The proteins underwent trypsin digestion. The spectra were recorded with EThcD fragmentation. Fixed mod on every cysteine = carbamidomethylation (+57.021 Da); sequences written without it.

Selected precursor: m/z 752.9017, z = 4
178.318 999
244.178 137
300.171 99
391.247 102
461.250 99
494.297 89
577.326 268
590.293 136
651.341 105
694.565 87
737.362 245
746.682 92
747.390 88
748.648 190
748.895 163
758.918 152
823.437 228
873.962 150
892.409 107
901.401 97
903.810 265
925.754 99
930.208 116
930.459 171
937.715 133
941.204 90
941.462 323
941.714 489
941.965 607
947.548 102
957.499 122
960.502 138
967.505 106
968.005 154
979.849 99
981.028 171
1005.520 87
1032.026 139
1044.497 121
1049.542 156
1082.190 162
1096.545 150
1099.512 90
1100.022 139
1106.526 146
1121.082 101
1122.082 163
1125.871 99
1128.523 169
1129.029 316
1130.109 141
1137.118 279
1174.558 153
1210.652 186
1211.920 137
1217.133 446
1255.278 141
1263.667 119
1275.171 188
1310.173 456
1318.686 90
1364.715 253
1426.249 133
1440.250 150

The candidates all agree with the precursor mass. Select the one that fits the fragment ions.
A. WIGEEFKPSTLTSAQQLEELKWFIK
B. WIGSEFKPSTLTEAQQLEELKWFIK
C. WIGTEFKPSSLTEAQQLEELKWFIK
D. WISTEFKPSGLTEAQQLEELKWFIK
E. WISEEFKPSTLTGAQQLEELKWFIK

(B)
Looking at matched b, y, c and z ions, we get 16 for A, 28 for B, 21 for C, 19 for D and 16 for E.

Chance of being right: 99%
Fragment assignments:
903.810  y23³⁺
244.178  z2
391.247  z3
577.326  z4
947.548  z7
758.918  z12²⁺
823.437  z13²⁺
873.962  z14²⁺
981.028  z16²⁺
1137.118  z19²⁺
1210.652  z20²⁺
1275.171  z21²⁺
1318.686  z22²⁺
300.171  b2
461.250  c4
590.293  c5
737.362  c6
1049.542  c9
1263.667  c11
1364.715  c12
747.390  c13²⁺
967.505  c17²⁺
1032.026  c18²⁺
1096.545  c19²⁺
1217.133  c21²⁺
1310.173  c22²⁺
1440.250  c24²⁺
960.502  c24³⁺
748.648  p-NH3⁴⁺
748.895  p-NH3⁴⁺ isotope
968.005  c17²⁺ isotope